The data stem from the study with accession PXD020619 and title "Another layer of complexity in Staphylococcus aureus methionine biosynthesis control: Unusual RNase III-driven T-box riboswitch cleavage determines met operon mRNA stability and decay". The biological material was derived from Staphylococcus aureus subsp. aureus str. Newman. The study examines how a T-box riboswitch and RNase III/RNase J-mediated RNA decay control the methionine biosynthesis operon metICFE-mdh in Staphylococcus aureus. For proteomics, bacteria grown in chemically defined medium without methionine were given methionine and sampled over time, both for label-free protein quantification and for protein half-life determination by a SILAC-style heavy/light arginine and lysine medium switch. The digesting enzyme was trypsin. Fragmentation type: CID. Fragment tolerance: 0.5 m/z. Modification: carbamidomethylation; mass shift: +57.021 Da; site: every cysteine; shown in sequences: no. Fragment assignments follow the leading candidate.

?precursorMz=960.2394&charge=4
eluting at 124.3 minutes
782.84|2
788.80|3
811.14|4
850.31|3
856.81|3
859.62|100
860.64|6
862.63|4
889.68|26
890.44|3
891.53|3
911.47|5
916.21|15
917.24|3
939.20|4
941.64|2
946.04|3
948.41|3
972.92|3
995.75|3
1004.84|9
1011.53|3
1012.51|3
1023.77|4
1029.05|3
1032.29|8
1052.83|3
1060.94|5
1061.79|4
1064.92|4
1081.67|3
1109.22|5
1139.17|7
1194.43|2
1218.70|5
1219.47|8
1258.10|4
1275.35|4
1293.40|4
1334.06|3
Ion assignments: 859.62 is y_16++, 916.21 is y_17++, 1004.84 is b_19++
Candidate sequences: {"VTVDVGIAEAK[Label:13C(6)15N(2)]PEDYDALLIPGGFSPDHLR[Label:13C(6)15N(4)]GDTEGR[Label:13C(6)15N(4)]": 0.90}
PTMs: a heavy SILAC label on K11, a heavy SILAC label on R30 and a heavy SILAC label on R36
Molecular formula: C149[13C]18H261N35[15N]10O57
Monoisotopic mass: 3836.9215 Da
Error: +1.8 ppm
Backbone bonds with an ion: 2 of 35
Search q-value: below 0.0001
From protein: Uncharacterized protein SAV1875 (SAV1875, P0A0K0)
Taxon: Staphylococcus aureus
Order taken from the database: V1-L19, P21-R36